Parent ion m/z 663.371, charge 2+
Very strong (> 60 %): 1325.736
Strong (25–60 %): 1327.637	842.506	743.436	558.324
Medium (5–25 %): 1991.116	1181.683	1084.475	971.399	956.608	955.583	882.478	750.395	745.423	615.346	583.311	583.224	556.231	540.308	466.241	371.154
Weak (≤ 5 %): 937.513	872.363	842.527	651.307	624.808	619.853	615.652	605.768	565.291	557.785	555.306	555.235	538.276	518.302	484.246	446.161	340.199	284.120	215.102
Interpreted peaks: [(558.324, "y6"), (743.436, "y7"), (842.506, "y8"), (955.583, "y9"), (1181.683, "y11"), (619.853, "y12(2+)"), (371.154, "b4"), (484.246, "b5"), (583.311, "b6"), (540.308, "y6-H2O"), (565.291, "b6-H2O"), (1325.736, "prec"), (284.120, "internal-GPE")]
Top candidate: SGPELVK[+57.0215]PGASVK
Estimated confidence: 0.75
Lower-ranked matches: none
Measured neutral mass: 1324.727 Da

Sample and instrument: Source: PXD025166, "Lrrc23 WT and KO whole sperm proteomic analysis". The origin of the sample is Mus musculus. The sample: material: sperm; genotype: Lrrc23 knockout; extract: urea lysate, trypsin digest. Peptides were generated by digestion with trypsin. Spectrometer: timsTOF Pro.